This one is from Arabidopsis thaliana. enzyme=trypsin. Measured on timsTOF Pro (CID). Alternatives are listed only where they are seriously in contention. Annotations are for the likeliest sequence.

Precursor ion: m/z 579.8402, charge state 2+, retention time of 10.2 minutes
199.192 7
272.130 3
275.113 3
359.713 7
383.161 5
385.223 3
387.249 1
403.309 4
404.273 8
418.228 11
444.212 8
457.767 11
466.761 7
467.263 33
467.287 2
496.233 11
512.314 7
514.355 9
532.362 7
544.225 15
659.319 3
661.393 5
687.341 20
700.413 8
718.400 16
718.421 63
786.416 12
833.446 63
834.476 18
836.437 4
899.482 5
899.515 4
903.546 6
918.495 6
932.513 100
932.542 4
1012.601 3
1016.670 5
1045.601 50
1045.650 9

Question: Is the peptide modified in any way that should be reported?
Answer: No modification to report.

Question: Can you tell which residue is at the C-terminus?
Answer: Lysine [K].

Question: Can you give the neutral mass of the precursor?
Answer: 1157.666 Da, calculated as (m/z − 1.00728) × 2.

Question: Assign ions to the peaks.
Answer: y3 (403.309), y5 (661.393), y6 (718.421), y6^2+ (359.713), y7 (833.446), y8 (932.513), y8^2+ (466.761), y9 (1045.601), y6-H2O (700.413), int. GEEK (444.212)

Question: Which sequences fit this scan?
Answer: ILVDGEEKKK (prob. 99%)

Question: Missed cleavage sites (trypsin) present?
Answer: Missed cleavages: 2; C-terminal to K8 and K9.